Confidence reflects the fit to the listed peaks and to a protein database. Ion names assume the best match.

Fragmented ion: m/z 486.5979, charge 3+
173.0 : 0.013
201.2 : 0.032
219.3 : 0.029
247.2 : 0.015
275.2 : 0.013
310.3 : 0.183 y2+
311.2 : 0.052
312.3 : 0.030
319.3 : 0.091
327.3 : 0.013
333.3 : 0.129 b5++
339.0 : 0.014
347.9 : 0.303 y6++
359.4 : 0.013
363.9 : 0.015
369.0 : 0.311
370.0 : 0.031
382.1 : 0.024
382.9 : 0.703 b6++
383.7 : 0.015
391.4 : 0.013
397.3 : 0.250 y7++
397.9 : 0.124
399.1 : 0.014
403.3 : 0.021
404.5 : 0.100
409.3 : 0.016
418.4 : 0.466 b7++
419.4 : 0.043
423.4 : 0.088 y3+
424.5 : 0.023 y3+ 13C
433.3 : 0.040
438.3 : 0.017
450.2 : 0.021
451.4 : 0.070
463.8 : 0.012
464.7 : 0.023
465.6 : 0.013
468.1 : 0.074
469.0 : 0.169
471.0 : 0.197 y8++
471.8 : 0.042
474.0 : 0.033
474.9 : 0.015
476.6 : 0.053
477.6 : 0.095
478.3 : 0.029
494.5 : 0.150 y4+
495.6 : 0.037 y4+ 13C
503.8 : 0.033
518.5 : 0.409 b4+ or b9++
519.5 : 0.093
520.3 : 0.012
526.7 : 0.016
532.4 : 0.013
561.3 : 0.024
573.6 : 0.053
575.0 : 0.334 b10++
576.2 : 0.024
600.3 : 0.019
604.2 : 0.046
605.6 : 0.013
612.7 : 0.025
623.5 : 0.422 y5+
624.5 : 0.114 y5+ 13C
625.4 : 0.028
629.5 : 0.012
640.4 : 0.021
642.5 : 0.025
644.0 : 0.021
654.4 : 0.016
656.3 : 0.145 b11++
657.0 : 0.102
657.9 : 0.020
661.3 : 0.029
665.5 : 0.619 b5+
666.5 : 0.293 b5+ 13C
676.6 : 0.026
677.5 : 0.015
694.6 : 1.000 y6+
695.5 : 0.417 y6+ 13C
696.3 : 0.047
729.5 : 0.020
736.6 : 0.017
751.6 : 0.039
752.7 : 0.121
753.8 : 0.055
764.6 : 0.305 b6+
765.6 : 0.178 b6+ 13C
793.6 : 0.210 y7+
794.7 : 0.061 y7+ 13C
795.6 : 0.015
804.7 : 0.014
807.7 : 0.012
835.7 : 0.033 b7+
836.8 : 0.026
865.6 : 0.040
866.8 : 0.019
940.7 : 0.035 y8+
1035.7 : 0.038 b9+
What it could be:
1) DRFVFVAEALYK [99%]
Chemical formula: C70H104N16O18
Calculated monoisotopic mass: 1456.7715 Da
Bond coverage: 8 of 11
Residues the ladder does not order: D1-V4

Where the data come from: Source species: Selaginella moellendorffii. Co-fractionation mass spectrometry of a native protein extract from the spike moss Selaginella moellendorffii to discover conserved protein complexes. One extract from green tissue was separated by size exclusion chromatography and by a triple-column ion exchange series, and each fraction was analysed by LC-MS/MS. Sample conditions: run type: fraction series; material: green tissue; extract: native protein extract, size exclusion chromatography; fraction: SEC fraction 05. The protein sample was treated with trypsin for digestion. The measurements were made on Orbitrap Fusion Lumos. Fragment masses are of low resolution, good to about 0.5 m/z.